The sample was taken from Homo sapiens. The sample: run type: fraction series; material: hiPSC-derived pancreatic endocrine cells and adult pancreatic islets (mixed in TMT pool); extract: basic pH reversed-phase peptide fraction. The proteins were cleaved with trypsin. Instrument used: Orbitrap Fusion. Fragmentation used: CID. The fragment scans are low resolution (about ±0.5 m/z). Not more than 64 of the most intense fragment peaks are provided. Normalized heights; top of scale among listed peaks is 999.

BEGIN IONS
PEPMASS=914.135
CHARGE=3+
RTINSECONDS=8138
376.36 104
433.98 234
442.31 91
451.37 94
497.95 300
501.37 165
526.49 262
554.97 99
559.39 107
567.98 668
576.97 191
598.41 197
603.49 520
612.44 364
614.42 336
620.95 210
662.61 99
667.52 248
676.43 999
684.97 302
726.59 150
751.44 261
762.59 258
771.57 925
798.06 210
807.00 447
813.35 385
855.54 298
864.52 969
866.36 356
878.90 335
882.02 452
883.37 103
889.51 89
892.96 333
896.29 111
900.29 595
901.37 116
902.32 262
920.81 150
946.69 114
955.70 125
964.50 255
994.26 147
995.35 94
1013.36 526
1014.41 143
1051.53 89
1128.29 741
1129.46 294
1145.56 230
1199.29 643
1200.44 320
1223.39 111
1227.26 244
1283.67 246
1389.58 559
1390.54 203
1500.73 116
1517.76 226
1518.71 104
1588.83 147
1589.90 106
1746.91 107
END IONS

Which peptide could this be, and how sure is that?
1. [TMT6plex]-AVTLHDQGTAQW[Trp->Kynurenin]ADLSSQFYLR: 0.90

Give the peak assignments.
598.41: y4 | 813.35: y6 +SQ | 900.29: y7 +S | 1013.36: y8 +L | 1128.29: y9 +D | 1199.29: y10 +A | 1389.58: y11 +W[Trp->Kynurenin] | 1517.76: y12 +Q | 1588.83: y13 +A | 1746.91: y15 +GT | 501.37: b3 +[TMT6plex]-AVT | 614.42: b4 +L | 751.44: b5 +H | 376.36: b5(2+) | 866.36: b6 +D | 994.26: b7 +Q | 497.95: b7(2+) | 1051.53: b8 +G | 526.49: b8(2+) | 576.97: b9(2+) +T | 1223.39: b10 +A | 612.44: b10(2+) | 676.43: b11(2+) +Q | 771.57: b12(2+) +W[Trp->Kynurenin] | 807.00: b13(2+) +A | 864.52: b14(2+) +D | 920.81: b15(2+) +L | 964.50: b16(2+) +S | 1145.56: b19(2+) +SQF | 1227.26: b20(2+) +Y | 1283.67: b21(2+) +L | 883.37: y7-NH3 | 798.06: b13-H2O(2+) | 855.54: b14-H2O(2+) | 433.98: b6(2+) or y3-NH3 | 955.70: b16-H2O(2+) or b16-NH3(2+) | 901.37: y7 iso1 | 1014.41: y8 iso1 | 1129.46: y9 iso1 | 1200.44: y10 iso1 | 1390.54: y11 iso1 | 1518.71: y12 iso1 | 1589.90: y13 iso1

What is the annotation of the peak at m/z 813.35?
Peak at m/z 813.35, assigned y6: the last 6 residues (SQFYLR), charge 1+.